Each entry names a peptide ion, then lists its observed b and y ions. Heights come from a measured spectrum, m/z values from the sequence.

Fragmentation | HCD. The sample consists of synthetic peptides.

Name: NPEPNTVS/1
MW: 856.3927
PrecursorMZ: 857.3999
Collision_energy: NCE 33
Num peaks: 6
212.103 91 b2
341.146 45 b3
438.198 12 b4
517.262 100 y5
743.357 10 y7
752.357 9 b7

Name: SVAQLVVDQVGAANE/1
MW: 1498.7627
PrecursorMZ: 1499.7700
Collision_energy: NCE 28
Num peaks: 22
187.108 5 b2
258.145 5 b3
262.103 6 y2
333.140 2 y3
386.203 25 b4
404.178 3 y4
461.199 12 y5
499.287 62 b5
560.267 18 y6
598.356 100 b6
688.326 18 y7
697.424 51 b7
803.353 11 y8
812.451 29 b8
902.421 13 y9
940.510 67 b9
1001.490 5 y10
1039.578 83 b10
1096.600 16 b11
1167.637 18 b12
1238.674 14 b13
1352.717 3 b14

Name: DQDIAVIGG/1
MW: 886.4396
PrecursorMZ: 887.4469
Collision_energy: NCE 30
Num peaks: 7
133.061 2 y2
244.093 38 b2
246.145 10 y3
359.120 100 b3
472.204 47 b4
543.241 82 b5
642.309 44 b6

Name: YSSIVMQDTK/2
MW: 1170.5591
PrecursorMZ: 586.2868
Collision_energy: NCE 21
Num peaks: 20
147.113 3 y1
248.160 15 y2
251.103 57 b2
338.135 10 b3
361.181 4 y6 2+
363.187 8 y3
451.219 16 b4
461.239 10 y8 2+
491.246 16 y4
504.755 2 y9 2+
550.287 13 b5
622.286 66 y5
681.328 3 b6
721.355 100 y6
809.386 3 b7
834.439 23 y7
921.471 96 y8
924.413 7 b8
1008.503 27 y9
1025.461 2 b9